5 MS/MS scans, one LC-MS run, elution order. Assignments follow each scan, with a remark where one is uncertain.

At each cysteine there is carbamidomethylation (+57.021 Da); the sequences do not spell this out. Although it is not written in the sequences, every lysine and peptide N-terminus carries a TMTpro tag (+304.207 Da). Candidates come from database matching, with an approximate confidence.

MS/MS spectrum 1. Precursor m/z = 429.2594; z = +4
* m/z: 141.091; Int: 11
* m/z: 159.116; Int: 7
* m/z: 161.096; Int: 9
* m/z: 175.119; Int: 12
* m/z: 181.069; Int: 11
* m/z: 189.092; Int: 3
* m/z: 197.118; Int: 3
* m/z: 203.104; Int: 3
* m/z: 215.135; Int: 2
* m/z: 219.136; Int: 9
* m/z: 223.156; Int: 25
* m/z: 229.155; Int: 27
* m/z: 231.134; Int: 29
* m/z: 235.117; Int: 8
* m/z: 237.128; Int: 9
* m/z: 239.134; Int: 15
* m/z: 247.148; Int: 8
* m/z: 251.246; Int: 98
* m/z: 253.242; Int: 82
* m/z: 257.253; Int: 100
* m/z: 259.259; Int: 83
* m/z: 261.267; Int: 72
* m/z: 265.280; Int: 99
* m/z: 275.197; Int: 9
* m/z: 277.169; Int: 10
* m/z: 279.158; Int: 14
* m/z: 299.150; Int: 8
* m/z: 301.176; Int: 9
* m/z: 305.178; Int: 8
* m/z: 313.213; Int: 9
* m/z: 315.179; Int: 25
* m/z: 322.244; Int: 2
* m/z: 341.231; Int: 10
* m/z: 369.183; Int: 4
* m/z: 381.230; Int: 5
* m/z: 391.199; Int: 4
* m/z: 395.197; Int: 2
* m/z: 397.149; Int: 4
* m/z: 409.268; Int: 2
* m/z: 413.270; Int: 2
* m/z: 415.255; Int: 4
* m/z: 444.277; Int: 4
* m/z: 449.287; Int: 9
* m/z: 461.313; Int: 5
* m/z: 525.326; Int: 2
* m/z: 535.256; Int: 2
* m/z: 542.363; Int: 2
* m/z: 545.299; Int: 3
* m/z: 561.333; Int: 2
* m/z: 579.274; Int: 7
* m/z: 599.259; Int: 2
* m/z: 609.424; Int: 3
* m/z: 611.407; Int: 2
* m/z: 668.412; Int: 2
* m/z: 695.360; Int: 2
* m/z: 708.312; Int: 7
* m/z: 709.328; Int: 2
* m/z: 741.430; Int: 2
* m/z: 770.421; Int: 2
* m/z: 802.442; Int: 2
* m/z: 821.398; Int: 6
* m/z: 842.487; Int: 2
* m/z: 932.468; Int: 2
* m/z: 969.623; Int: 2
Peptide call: RKLESTESR - fairly high
Bond coverage: 6 of 8
Precursor neutral mass: 1713.008 Da
Order not fixed by the main ion series: S5-T6, E7-S8
Fragment assignments:
* m/z: 141.091; Int: 11 <n/a>
* m/z: 159.116; Int: 7 <n/a>
* m/z: 161.096; Int: 9 <n/a>
* m/z: 175.119; Int: 12 <y1>
* m/z: 181.069; Int: 11 <n/a>
* m/z: 189.092; Int: 3 <n/a>
* m/z: 197.118; Int: 3 <n/a>
* m/z: 203.104; Int: 3 <n/a>
* m/z: 215.135; Int: 2 <n/a>
* m/z: 219.136; Int: 9 <n/a>
* m/z: 223.156; Int: 25 <n/a>
* m/z: 229.155; Int: 27 <n/a>
* m/z: 231.134; Int: 29 <n/a>
* m/z: 235.117; Int: 8 <n/a>
* m/z: 237.128; Int: 9 <n/a>
* m/z: 239.134; Int: 15 <n/a>
* m/z: 247.148; Int: 8 <n/a>
* m/z: 251.246; Int: 98 <n/a>
* m/z: 253.242; Int: 82 <n/a>
* m/z: 257.253; Int: 100 <n/a>
* m/z: 259.259; Int: 83 <n/a>
* m/z: 261.267; Int: 72 <n/a>
* m/z: 265.280; Int: 99 <n/a>
* m/z: 275.197; Int: 9 <n/a>
* m/z: 277.169; Int: 10 <n/a>
* m/z: 279.158; Int: 14 <n/a>
* m/z: 299.150; Int: 8 <n/a>
* m/z: 301.176; Int: 9 <n/a>
* m/z: 305.178; Int: 8 <n/a>
* m/z: 313.213; Int: 9 <n/a>
* m/z: 315.179; Int: 25 <n/a>
* m/z: 322.244; Int: 2 <n/a>
* m/z: 341.231; Int: 10 <n/a>
* m/z: 369.183; Int: 4 <n/a>
* m/z: 381.230; Int: 5 <n/a>
* m/z: 391.199; Int: 4 <y3>
* m/z: 395.197; Int: 2 <n/a>
* m/z: 397.149; Int: 4 <n/a>
* m/z: 409.268; Int: 2 <n/a>
* m/z: 413.270; Int: 2 <n/a>
* m/z: 415.255; Int: 4 <n/a>
* m/z: 444.277; Int: 4 <n/a>
* m/z: 449.287; Int: 9 <n/a>
* m/z: 461.313; Int: 5 <b1>
* m/z: 525.326; Int: 2 <n/a>
* m/z: 535.256; Int: 2 <n/a>
* m/z: 542.363; Int: 2 <n/a>
* m/z: 545.299; Int: 3 <n/a>
* m/z: 561.333; Int: 2 <n/a>
* m/z: 579.274; Int: 7 <y5>
* m/z: 599.259; Int: 2 <n/a>
* m/z: 609.424; Int: 3 <n/a>
* m/z: 611.407; Int: 2 <n/a>
* m/z: 668.412; Int: 2 <n/a>
* m/z: 695.360; Int: 2 <n/a>
* m/z: 708.312; Int: 7 <y6>
* m/z: 709.328; Int: 2 <n/a>
* m/z: 741.430; Int: 2 <n/a>
* m/z: 770.421; Int: 2 <n/a>
* m/z: 802.442; Int: 2 <n/a>
* m/z: 821.398; Int: 6 <y7>
* m/z: 842.487; Int: 2 <n/a>
* m/z: 932.468; Int: 2 <n/a>
* m/z: 969.623; Int: 2 <n/a>

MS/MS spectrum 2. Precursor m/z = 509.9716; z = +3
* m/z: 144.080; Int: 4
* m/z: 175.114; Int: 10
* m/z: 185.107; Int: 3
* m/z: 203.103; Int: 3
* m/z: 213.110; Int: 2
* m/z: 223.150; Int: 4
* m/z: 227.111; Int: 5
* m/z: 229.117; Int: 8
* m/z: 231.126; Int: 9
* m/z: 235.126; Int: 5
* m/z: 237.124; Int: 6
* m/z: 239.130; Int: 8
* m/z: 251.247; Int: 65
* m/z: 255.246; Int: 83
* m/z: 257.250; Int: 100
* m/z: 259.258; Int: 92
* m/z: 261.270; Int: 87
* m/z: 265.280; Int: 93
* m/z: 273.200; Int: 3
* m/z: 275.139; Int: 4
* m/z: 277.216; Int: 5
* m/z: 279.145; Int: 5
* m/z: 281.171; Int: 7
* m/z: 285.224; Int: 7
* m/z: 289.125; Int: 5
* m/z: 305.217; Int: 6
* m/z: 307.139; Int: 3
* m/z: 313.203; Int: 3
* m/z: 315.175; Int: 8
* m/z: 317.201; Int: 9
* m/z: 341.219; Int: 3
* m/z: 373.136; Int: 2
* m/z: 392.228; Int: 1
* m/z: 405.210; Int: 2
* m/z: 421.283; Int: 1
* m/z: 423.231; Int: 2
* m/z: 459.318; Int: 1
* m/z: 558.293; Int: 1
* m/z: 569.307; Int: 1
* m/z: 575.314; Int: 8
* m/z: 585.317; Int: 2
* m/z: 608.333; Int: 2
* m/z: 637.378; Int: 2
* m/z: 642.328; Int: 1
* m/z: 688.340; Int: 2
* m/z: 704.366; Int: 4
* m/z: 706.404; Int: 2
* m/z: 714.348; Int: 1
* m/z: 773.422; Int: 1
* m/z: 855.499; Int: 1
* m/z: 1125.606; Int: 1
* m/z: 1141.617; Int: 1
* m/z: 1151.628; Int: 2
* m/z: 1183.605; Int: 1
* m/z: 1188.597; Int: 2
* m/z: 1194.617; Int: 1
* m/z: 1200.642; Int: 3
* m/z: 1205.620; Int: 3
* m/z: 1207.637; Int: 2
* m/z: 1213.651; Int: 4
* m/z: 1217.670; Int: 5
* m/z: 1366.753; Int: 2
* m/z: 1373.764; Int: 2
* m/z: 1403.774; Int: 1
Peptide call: SKEGLTER - fairly high
Bond coverage: 3 of 7
Organism: Cricetulus griseus
Precursor neutral mass: 1526.893 Da
Order not fixed by the main ion series: S1-K2, G4-L5, T6-R8
Fragment assignments:
* m/z: 144.080; Int: 4 <n/a>
* m/z: 175.114; Int: 10 <n/a>
* m/z: 185.107; Int: 3 <n/a>
* m/z: 203.103; Int: 3 <n/a>
* m/z: 213.110; Int: 2 <n/a>
* m/z: 223.150; Int: 4 <n/a>
* m/z: 227.111; Int: 5 <n/a>
* m/z: 229.117; Int: 8 <n/a>
* m/z: 231.126; Int: 9 <n/a>
* m/z: 235.126; Int: 5 <n/a>
* m/z: 237.124; Int: 6 <n/a>
* m/z: 239.130; Int: 8 <n/a>
* m/z: 251.247; Int: 65 <n/a>
* m/z: 255.246; Int: 83 <n/a>
* m/z: 257.250; Int: 100 <n/a>
* m/z: 259.258; Int: 92 <n/a>
* m/z: 261.270; Int: 87 <n/a>
* m/z: 265.280; Int: 93 <n/a>
* m/z: 273.200; Int: 3 <n/a>
* m/z: 275.139; Int: 4 <n/a>
* m/z: 277.216; Int: 5 <n/a>
* m/z: 279.145; Int: 5 <n/a>
* m/z: 281.171; Int: 7 <n/a>
* m/z: 285.224; Int: 7 <n/a>
* m/z: 289.125; Int: 5 <n/a>
* m/z: 305.217; Int: 6 <cleaved tag>
* m/z: 307.139; Int: 3 <n/a>
* m/z: 313.203; Int: 3 <n/a>
* m/z: 315.175; Int: 8 <n/a>
* m/z: 317.201; Int: 9 <n/a>
* m/z: 341.219; Int: 3 <n/a>
* m/z: 373.136; Int: 2 <n/a>
* m/z: 392.228; Int: 1 <n/a>
* m/z: 405.210; Int: 2 <y3>
* m/z: 421.283; Int: 1 <n/a>
* m/z: 423.231; Int: 2 <n/a>
* m/z: 459.318; Int: 1 <n/a>
* m/z: 558.293; Int: 1 <y5-NH3>
* m/z: 569.307; Int: 1 <n/a>
* m/z: 575.314; Int: 8 <y5>
* m/z: 585.317; Int: 2 <n/a>
* m/z: 608.333; Int: 2 <n/a>
* m/z: 637.378; Int: 2 <n/a>
* m/z: 642.328; Int: 1 <n/a>
* m/z: 688.340; Int: 2 <n/a>
* m/z: 704.366; Int: 4 <y6>
* m/z: 706.404; Int: 2 <n/a>
* m/z: 714.348; Int: 1 <n/a>
* m/z: 773.422; Int: 1 <n/a>
* m/z: 855.499; Int: 1 <n/a>
* m/z: 1125.606; Int: 1 <n/a>
* m/z: 1141.617; Int: 1 <n/a>
* m/z: 1151.628; Int: 2 <n/a>
* m/z: 1183.605; Int: 1 <n/a>
* m/z: 1188.597; Int: 2 <n/a>
* m/z: 1194.617; Int: 1 <n/a>
* m/z: 1200.642; Int: 3 <n/a>
* m/z: 1205.620; Int: 3 <n/a>
* m/z: 1207.637; Int: 2 <n/a>
* m/z: 1213.651; Int: 4 <n/a>
* m/z: 1217.670; Int: 5 <n/a>
* m/z: 1366.753; Int: 2 <n/a>
* m/z: 1373.764; Int: 2 <n/a>
* m/z: 1403.774; Int: 1 <n/a>

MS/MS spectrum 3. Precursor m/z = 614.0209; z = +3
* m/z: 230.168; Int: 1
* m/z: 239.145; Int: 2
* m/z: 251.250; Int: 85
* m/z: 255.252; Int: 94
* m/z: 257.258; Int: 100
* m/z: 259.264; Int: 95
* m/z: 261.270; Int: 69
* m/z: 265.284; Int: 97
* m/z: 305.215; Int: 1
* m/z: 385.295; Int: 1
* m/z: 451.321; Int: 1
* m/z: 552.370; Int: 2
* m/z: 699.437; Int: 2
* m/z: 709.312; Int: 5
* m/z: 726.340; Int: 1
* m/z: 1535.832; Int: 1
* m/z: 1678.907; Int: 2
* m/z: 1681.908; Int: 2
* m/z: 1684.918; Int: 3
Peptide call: CEDKFTK - fairly high
Bond coverage: 4 of 6
Precursor neutral mass: 1839.041 Da
Order not fixed by the main ion series: C1-D3
Fragment assignments:
* m/z: 230.168; Int: 1 <n/a>
* m/z: 239.145; Int: 2 <n/a>
* m/z: 251.250; Int: 85 <n/a>
* m/z: 255.252; Int: 94 <n/a>
* m/z: 257.258; Int: 100 <n/a>
* m/z: 259.264; Int: 95 <n/a>
* m/z: 261.270; Int: 69 <n/a>
* m/z: 265.284; Int: 97 <n/a>
* m/z: 305.215; Int: 1 <cleaved tag>
* m/z: 385.295; Int: 1 <n/a>
* m/z: 451.321; Int: 1 <y1>
* m/z: 552.370; Int: 2 <y2>
* m/z: 699.437; Int: 2 <y3>
* m/z: 709.312; Int: 5 <b3>
* m/z: 726.340; Int: 1 <n/a>
* m/z: 1535.832; Int: 1 <n/a>
* m/z: 1678.907; Int: 2 <n/a>
* m/z: 1681.908; Int: 2 <n/a>
* m/z: 1684.918; Int: 3 <n/a>

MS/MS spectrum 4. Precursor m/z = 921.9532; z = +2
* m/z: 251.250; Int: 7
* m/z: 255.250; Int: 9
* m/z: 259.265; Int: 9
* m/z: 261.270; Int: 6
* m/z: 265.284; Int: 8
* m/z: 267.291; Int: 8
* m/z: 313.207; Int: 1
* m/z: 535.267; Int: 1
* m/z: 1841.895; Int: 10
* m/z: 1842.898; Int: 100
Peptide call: TSSPNSMAIDICSR - low
Precursor neutral mass: 1841.892 Da
Fragment assignments:
* m/z: 251.250; Int: 7 <n/a>
* m/z: 255.250; Int: 9 <n/a>
* m/z: 259.265; Int: 9 <n/a>
* m/z: 261.270; Int: 6 <n/a>
* m/z: 265.284; Int: 8 <n/a>
* m/z: 267.291; Int: 8 <n/a>
* m/z: 313.207; Int: 1 <n/a>
* m/z: 535.267; Int: 1 <y4>
* m/z: 1841.895; Int: 10 <n/a>
* m/z: 1842.898; Int: 100 <p>

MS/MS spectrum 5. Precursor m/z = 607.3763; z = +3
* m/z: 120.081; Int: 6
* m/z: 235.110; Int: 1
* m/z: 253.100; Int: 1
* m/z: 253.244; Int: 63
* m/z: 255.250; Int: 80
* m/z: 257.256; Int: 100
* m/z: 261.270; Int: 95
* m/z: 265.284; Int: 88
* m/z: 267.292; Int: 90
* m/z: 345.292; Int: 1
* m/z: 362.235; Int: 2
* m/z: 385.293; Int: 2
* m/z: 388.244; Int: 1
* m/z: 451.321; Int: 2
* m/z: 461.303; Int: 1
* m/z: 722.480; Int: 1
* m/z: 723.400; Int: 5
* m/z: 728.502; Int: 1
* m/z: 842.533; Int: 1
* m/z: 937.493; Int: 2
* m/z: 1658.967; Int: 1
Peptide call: GVFDVDKK - fairly high
Bond coverage: 5 of 7
Precursor neutral mass: 1819.107 Da
Order not fixed by the main ion series: F3-D4, V5-D6
Fragment assignments:
* m/z: 120.081; Int: 6 <immonium F>
* m/z: 235.110; Int: 1 <n/a>
* m/z: 253.100; Int: 1 <n/a>
* m/z: 253.244; Int: 63 <n/a>
* m/z: 255.250; Int: 80 <n/a>
* m/z: 257.256; Int: 100 <n/a>
* m/z: 261.270; Int: 95 <n/a>
* m/z: 265.284; Int: 88 <n/a>
* m/z: 267.292; Int: 90 <n/a>
* m/z: 345.292; Int: 1 <n/a>
* m/z: 362.235; Int: 2 <b1>
* m/z: 385.293; Int: 2 <n/a>
* m/z: 388.244; Int: 1 <n/a>
* m/z: 451.321; Int: 2 <y1>
* m/z: 461.303; Int: 1 <b2>
* m/z: 722.480; Int: 1 <n/a>
* m/z: 723.400; Int: 5 <b4>
* m/z: 728.502; Int: 1 <n/a>
* m/z: 842.533; Int: 1 <n/a>
* m/z: 937.493; Int: 2 <b6>
* m/z: 1658.967; Int: 1 <n/a>

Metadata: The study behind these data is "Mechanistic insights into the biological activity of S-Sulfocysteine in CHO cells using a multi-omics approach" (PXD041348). The sample was sourced from Cricetulus griseus. Sample conditions: run type: fraction series; strain: CHO-K1 GS; material: cells; extract: tryptic peptides, high pH reversed-phase fraction; fraction: fraction 3. For digestion, trypsin was used. Instrument used: timsTOF Pro.